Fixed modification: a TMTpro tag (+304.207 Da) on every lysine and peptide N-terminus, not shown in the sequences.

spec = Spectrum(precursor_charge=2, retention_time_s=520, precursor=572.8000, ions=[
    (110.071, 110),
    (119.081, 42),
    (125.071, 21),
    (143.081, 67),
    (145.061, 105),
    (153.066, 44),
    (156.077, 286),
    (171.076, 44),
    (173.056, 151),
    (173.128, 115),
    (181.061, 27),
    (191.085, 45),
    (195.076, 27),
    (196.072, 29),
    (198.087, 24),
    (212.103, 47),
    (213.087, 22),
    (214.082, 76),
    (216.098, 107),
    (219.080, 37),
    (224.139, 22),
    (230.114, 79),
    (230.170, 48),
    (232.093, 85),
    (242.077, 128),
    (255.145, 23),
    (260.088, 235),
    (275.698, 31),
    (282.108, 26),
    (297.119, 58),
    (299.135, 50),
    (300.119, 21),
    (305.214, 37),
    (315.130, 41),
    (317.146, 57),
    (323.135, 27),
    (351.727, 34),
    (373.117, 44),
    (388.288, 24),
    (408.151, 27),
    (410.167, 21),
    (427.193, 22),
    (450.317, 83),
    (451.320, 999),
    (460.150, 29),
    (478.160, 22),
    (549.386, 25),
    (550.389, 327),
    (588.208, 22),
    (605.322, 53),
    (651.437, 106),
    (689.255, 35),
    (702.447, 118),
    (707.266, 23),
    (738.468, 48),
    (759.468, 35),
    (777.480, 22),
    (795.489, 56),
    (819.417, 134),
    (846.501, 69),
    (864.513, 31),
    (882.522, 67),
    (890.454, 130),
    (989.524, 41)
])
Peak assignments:
y1: 156.077
y2: 255.145
b3: 605.322
b5: 819.417
b6: 890.454
b7: 989.524
y4-H2O++: 212.103
immonium H: 110.071
tag ion: 305.214
Candidates, best first:
1. ENGVDAVH (confidence 95%)
Calculated monoisotopic mass: 1143.5845 Da | Mass error: +0.8 ppm | Share of listed intensity explained: 17% | Backbone bonds with an ion: 4 of 7 | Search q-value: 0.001 | Cleavage: one end was not made by the enzyme | Residues whose order the peaks leave open: E1-G3, V4-D5

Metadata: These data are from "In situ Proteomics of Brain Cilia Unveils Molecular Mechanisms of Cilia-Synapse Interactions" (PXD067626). Derived from Mus musculus. Recorded for this sample: extract: streptavidin-enriched biotinylated proteins; fraction: fraction 2. Enzyme: trypsin. The fragments were produced by HCD.